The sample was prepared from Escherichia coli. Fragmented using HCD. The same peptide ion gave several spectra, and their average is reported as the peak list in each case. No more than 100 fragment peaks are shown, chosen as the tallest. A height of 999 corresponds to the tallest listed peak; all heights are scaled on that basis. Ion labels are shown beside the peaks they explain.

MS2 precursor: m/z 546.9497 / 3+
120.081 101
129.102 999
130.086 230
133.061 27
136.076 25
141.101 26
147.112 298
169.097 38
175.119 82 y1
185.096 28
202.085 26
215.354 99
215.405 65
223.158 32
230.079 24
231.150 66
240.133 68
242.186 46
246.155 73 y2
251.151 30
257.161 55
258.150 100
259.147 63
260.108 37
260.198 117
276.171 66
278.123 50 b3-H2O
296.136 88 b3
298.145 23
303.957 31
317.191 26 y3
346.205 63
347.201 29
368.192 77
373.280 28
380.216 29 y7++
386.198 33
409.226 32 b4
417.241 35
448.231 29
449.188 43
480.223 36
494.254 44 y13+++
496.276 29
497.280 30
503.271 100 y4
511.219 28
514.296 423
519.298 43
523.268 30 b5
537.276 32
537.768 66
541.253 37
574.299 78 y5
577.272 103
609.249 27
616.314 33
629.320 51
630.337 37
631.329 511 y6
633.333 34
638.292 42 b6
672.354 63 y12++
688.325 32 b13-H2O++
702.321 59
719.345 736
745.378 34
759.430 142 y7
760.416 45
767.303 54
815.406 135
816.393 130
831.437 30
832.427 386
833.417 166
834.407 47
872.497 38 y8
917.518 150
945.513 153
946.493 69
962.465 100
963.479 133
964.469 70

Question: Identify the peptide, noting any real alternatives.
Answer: ASHLNDELKGAWAAR
Probability correct: 0.99